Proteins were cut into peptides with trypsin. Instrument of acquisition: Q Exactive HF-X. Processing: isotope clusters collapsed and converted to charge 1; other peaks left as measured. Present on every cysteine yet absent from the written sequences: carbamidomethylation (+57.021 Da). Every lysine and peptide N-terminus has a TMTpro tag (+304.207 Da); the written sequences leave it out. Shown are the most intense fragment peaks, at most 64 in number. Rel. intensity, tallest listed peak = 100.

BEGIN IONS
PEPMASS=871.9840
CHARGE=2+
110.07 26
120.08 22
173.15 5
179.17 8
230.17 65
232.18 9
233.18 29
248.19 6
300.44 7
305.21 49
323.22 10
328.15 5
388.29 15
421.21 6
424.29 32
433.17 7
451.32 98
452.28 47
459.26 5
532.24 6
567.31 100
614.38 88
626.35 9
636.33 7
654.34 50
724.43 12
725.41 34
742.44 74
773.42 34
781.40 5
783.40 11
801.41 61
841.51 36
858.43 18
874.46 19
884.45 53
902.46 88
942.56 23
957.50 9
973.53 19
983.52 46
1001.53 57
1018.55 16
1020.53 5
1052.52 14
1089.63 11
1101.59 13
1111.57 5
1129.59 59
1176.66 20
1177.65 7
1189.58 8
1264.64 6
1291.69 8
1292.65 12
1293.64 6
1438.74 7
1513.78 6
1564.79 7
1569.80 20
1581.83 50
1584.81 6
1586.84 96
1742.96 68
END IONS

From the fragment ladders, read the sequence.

With a charge of 2+, the precursor at m/z 871.9840 amounts to 1741.953 Da as a neutral molecule.

y-ion series, C-terminus onward, starting at 19.018 (water plus a proton):
y1 451.32: +432.30 = K(+304.21)
y2 614.38: +163.06 = Y
y3 742.44: +128.06 = Q
y4 841.51: +99.07 = V
y5 942.56: +101.05 = T
y6 1089.63: +147.07 = F
y7 1176.66: +87.03 = S
y8 1291.69: +115.03 = D
The whole peptide (MH+) lies 451.27 above the last y ion, matching F with the terminal +304.21

We read the b series from the N-terminus, starting from a proton (1.007):
b1 452.28: +451.27 = F with the terminal +304.21
b2 567.31: +115.03 = D
b3 654.34: +87.03 = S
b4 801.41: +147.07 = F
b5 902.46: +101.05 = T
b6 1001.53: +99.07 = V
b7 1129.59: +128.06 = Q
b8 1292.65: +163.06 = Y
From the end of the b ladder to the whole peptide (MH+, less water): 432.30 = K(+304.21)

The matched peptide is FDSFTVQYK, calculated mass 1741.954 Da.

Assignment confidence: 0.99
Assigned peaks: [(120.08, "Imm-F"), (305.21, "cleaved tag"), (424.29, "a1"), (451.32, "y1"), (452.28, "b1"), (567.31, "b2"), (614.38, "y2"), (626.35, "a3"), (636.33, "b3-H2O"), (654.34, "b3"), (724.43, "y3-H2O"), (725.41, "y3-NH3"), (742.44, "y3"), (773.42, "a4"), (783.40, "b4-H2O"), (801.41, "b4"), (841.51, "y4"), (874.46, "a5"), (884.45, "b5-H2O"), (902.46, "b5"), (942.56, "y5"), (973.53, "a6"), (983.52, "b6-H2O"), (1001.53, "b6"), (1089.63, "y6"), (1101.59, "a7"), (1111.57, "b7-H2O"), (1129.59, "b7"), (1176.66, "y7"), (1291.69, "y8"), (1292.65, "b8"), (1742.96, "p")]